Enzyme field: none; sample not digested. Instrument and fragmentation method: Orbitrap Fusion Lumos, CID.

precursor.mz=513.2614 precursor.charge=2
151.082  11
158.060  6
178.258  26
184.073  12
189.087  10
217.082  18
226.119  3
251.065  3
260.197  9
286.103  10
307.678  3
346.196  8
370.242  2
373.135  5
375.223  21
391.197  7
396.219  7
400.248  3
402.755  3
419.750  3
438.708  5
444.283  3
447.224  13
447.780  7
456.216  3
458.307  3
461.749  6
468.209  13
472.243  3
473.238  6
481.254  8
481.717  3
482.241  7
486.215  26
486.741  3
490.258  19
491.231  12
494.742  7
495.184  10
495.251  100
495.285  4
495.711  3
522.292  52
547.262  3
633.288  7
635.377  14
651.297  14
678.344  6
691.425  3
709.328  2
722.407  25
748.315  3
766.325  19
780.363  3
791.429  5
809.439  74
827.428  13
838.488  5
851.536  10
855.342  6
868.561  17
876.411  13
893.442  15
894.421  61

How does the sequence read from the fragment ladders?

Precursor neutral mass is 1024.508 Da (m/z 513.2614, charge state 2+).

Starting from water plus a proton (19.018), the y series reads from the C-terminus:
y2 260.197: +241.179 = maybe K + L/I; order not shown
y3 375.223: +115.026 = D
y4 522.292: +147.069 = F
y5 635.377: +113.085 = L/I
y6 722.407: +87.030 = S
y7 809.439: +87.032 = S
Gap from the last y ion to MH+: 216.08 = maybe C + L/I, or D + T, or E + S; order not shown

The b ions, taken from the N-terminus, build up from a proton (1.007):
b2 217.082: +216.075 = maybe C + L/I, or D + T, or E + S; order not shown
b 651.297: +434.215 = residues left unassigned
b 766.325: +115.028 = D
b 894.421: +128.096 = K
Mass difference, last b ion to MH+ minus H2O: 113.08 = L/I

The steps fix [216.075 Da]SSLFDKL, where a mass stands for residues that they leave open. Read L as L or I.

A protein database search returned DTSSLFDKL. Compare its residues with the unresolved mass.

The gap of 216.075 is DT, calculated 216.075.
Calculated mass 1024.508 Da; observed 1024.508 Da.

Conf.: high
Assignments: {"189.087": "a2", "217.082": "b2", "260.197": "y2", "286.103": "b3-H2O", "373.135": "b4-H2O", "375.223": "y3", "391.197": "FDK internal", "396.219": "y7-H2O++", "438.708": "b8-H2O++", "486.215": "b5-H2O", "522.292": "y4", "633.288": "b6-H2O", "635.377": "y5", "651.297": "b6", "722.407": "y6", "748.315": "b7-H2O", "766.325": "b7", "791.429": "y7-H2O", "809.439": "y7", "876.411": "b8-H2O", "894.421": "b8"}